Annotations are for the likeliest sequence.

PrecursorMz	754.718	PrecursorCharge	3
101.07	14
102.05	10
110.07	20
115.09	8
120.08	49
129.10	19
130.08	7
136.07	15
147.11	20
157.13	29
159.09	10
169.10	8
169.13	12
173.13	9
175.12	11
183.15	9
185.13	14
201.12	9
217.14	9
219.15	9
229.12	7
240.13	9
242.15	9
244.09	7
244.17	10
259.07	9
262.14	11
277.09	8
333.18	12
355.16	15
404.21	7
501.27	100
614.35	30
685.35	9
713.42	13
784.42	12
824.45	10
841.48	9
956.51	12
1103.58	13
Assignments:
- y1+ +K, 147.11
- y2+ +D, 262.14
- y3+ +A, 333.18
- y4+ +A, 404.21
- y5+ +P, 501.27
- y6+ +I, 614.35
- y7+ +V, 713.42
- y8+ +Q, 841.48
- y9+ +D, 956.51
- y10+ +F, 1103.58
- b2+ +AL, 185.13
- b3+ +G, 242.15
- b7+, 685.35
- b8+ +V, 784.42
- y1-H2O+, 129.10
- y1-NH3+, 130.08
- y8-NH3+, 824.45
- a2+, 157.13
- int. PA, 169.10
- int. ID-CO, 201.12
- int. ID, 229.12
- int. PAA, 240.13
- int. DQ, 244.09
- int. EM(ox)-H2O, 259.07
- int. EM(ox), 277.09
- int. PAAD, 355.16
- Imm-Q, 101.07
- Imm-E, 102.05
- Imm-F, 120.08
First choice: ALGSQIDVVEM(ox)FDQVIPAADK [very high, 99%]
Modifications: oxidation on M11
Theoretical neutral mass: 2261.1249 Da
Bonds covered: 14 of 20
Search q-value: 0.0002
Precursor neutral mass: 2261.132 Da
Residues the ladder does not order: A1-L2, S4-D7, V9-M11

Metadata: Proteolysis was carried out with trypsin. Precursors were fragmented using HCD.